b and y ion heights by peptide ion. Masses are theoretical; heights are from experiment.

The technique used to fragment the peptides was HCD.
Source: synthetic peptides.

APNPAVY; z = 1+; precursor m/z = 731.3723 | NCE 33
#1 169.097,96 = b2
#2 182.081,13 = y1
#3 281.150,46 = y2
#4 283.140,85 = b3
#5 352.187,13 = y3
#6 380.193,62 = b4
#7 449.239,97 = y4
#8 451.230,100 = b5
#9 550.298,43 = b6
#10 563.282,3 = y5
#11 660.335,6 = y6

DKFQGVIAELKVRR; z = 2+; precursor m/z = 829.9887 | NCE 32
#1 175.119,49 = y1
#2 244.129,12 = b2
#3 331.220,2 = y2
#4 391.198,10 = b3
#5 430.288,3 = y3
#6 519.256,4 = b4
#7 634.893,10 = y11++
#8 671.468,10 = y5
#9 675.346,5 = b6
#10 708.428,24 = y12++
#11 742.933,3 = b13++
#12 772.475,100 = y13++
#13 871.547,5 = y7
#14 984.631,12 = y8
#15 988.510,3 = b9
#16 1140.721,8 = y10
#17 1268.780,4 = y11

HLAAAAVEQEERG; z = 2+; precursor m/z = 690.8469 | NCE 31
#1 232.140,4 = y2
#2 251.150,100 = b2
#3 322.187,15 = b3
#4 361.183,7 = y3
#5 393.224,13 = b4
#6 464.262,9 = b5
#7 490.226,1 = y4
#8 535.299,6 = b6
#9 618.284,5 = y5
#10 634.367,3 = b7
#11 747.327,6 = y6
#12 763.410,1 = b8
#13 846.395,7 = y7
#14 917.432,12 = y8
#15 988.469,13 = y9
#16 1059.506,18 = y10
#17 1130.544,70 = y11
#18 1243.628,14 = y12

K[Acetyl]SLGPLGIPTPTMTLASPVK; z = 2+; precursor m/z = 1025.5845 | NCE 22
#1 258.145,1 = b2
#2 343.234,4 = y3
#3 371.229,3 = b3
#4 428.250,5 = b4
#5 430.266,3 = y4
#6 638.387,9 = b6
#7 695.409,7 = b7
#8 808.493,55 = b8
#9 811.963,8 = y16++
#10 840.474,14 = y17++
#11 897.016,13 = y18++
#12 940.532,1 = y19++
#13 1006.593,2 = b10
#14 1044.576,3 = y10
#15 1242.676,100 = y12
#16 1355.760,8 = y13
#17 1412.782,14 = y14
#18 1622.919,7 = y16
#19 1679.940,3 = y17
#20 1707.935,2 = b17

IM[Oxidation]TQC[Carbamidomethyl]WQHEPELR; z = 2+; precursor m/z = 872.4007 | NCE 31
#1 175.119,23 = y1
#2 261.127,19 = b2
#3 288.203,46 = y2
#4 362.174,7 = b3
#5 417.246,3 = y3
#6 490.233,7 = b4
#7 514.298,100 = y4
#8 627.788,3 = y9++
#9 643.341,36 = y5
#10 742.341,26 = y11++
#11 780.400,46 = y6
#12 815.859,9 = y12++
#13 908.458,24 = y7
#14 964.402,3 = b7
#15 1094.538,26 = y8
#16 1101.460,3 = b8
#17 1230.503,8 = b9
#18 1254.568,23 = y9
#19 1382.627,7 = y10
#20 1483.675,17 = y11

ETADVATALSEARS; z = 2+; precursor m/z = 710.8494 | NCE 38
#1 231.098,13 = b2
#2 262.151,5 = y2
#3 302.135,5 = b3
#4 333.188,32 = y3
#5 417.162,17 = b4
#6 462.231,10 = y4
#7 516.230,4 = b5
#8 549.263,29 = y5
#9 587.267,2 = b6
#10 662.347,33 = y6
#11 733.384,37 = y7
#12 834.432,66 = y8
#13 905.469,100 = y9
#14 1004.537,24 = y10
#15 1119.564,18 = y11
#16 1190.601,13 = y12

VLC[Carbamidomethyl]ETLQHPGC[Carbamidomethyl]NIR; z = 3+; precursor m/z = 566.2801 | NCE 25
#1 213.160,11 = b2
#2 373.190,3 = b3
#3 427.208,2 = y7++
#4 491.245,2 = b8++
#5 547.780,3 = y9++
#6 598.304,12 = y10++
#7 662.825,20 = y11++
#8 716.351,13 = y6
#9 742.840,100 = y12++
#10 799.382,14 = y13++
#11 853.410,4 = y7
#12 981.468,2 = y8

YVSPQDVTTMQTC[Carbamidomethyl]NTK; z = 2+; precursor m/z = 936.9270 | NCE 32
#1 147.113,8 = y1
#2 248.160,11 = y2
#3 263.139,38 = b2
#4 350.171,13 = b3
#5 362.203,16 = y3
#6 522.234,26 = y4
#7 592.276,3 = y10++
#8 623.282,40 = y5
#9 690.309,3 = b6
#10 713.819,3 = y12++
#11 751.340,32 = y6
#12 762.345,61 = y13++
#13 789.378,4 = b7
#14 805.861,12 = y14++
#15 882.381,30 = y7
#16 983.428,49 = y8
#17 1084.476,100 = y9
#18 1183.545,31 = y10
#19 1298.572,41 = y11
#20 1426.630,10 = y12
#21 1523.683,20 = y13
#22 1610.715,10 = y14

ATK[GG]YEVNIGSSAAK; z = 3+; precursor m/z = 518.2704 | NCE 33
#1 145.097,7 = y3++
#2 147.113,7 = y1
#3 173.092,6 = b2
#4 218.150,11 = y2
#5 289.187,6 = y3
#6 317.182,1 = y7++
#7 354.172,3 = b5++
#8 376.219,8 = y4
#9 415.230,7 = b3
#10 463.251,15 = y5
#11 520.273,100 = y6
#12 578.293,4 = b4
#13 633.357,22 = y7
#14 690.859,2 = y12++
#15 707.336,15 = b5
#16 747.400,22 = y8
#17 806.404,9 = b6
#18 846.468,4 = y9
#19 920.447,8 = b7
#20 975.511,4 = y10
#21 1138.574,2 = y11

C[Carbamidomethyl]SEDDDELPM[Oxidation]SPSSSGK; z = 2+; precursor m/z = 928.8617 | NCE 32
#1 147.113,2 = y1
#2 204.134,3 = y2
#3 248.070,11 = b2
#4 291.166,5 = y3
#5 377.113,9 = b3
#6 378.198,4 = y4
#7 447.205,2 = y9++
#8 465.230,3 = y5
#9 492.139,9 = b4
#10 562.283,34 = y6
#11 607.166,8 = b5
#12 649.315,21 = y7
#13 722.193,6 = b6
#14 796.351,4 = y8
#15 851.236,8 = b7
#16 893.403,100 = y9
#17 964.320,4 = b8
#18 1006.487,14 = y10
#19 1135.530,4 = y11
#20 1250.557,5 = y12
#21 1365.584,3 = y13
#22 1480.611,4 = y14
#23 1609.653,2 = y15

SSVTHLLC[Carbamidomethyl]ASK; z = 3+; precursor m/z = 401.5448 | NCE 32
#1 147.113,62 = y1
#2 175.071,30 = b2
#3 234.145,36 = y2
#4 305.182,25 = y3
#5 414.723,100 = y7++
#6 465.213,32 = y4
#7 465.247,35 = y8++
#8 512.246,4 = b5
#9 514.781,9 = y9++
#10 558.298,13 = y10++
#11 578.297,67 = y5
#12 625.330,7 = b6
#13 691.381,77 = y6
#14 828.440,23 = y7
#15 929.487,13 = y8

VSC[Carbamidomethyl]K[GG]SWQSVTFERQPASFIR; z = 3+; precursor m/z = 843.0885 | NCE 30
#1 175.119,6 = y1
#2 187.108,2 = b2
#3 487.780,3 = y8++
#4 552.301,2 = y9++
#5 589.276,4 = b4
#6 625.836,6 = y10++
#7 676.359,13 = y11++
#8 690.393,4 = y6
#9 725.894,6 = y12++
#10 769.410,33 = y13++
#11 833.439,30 = y14++
#12 926.479,40 = y15++
#13 969.995,100 = y16++
#14 1091.064,24 = y17++
#15 1171.079,13 = y18++
#16 1214.595,5 = y19++

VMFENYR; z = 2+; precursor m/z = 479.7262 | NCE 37
#1 175.119,22 = y1
#2 231.116,10 = b2
#3 338.182,6 = y2
#4 452.225,28 = y3
#5 581.268,29 = y4
#6 728.336,100 = y5
#7 859.377,33 = y6

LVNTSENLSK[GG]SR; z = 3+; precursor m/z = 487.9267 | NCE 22
#1 175.119,3 = y1
#2 213.160,37 = b2
#3 262.151,10 = y2
#4 296.164,5 = y4++
#5 327.203,4 = b3
#6 352.706,4 = y5++
#7 409.728,3 = y6++
#8 428.250,2 = b4
#9 474.249,3 = y7++
#10 504.289,13 = y3
#11 515.282,1 = b5
#12 517.765,11 = y8++
#13 568.289,15 = y9++
#14 591.321,48 = y4
#15 625.310,100 = y10++
#16 644.325,3 = b6
#17 674.844,17 = y11++
#18 704.405,9 = y5
#19 758.368,11 = b7
#20 818.448,9 = y6
#21 871.452,1 = b8
#22 947.490,5 = y7
#23 1034.522,11 = y8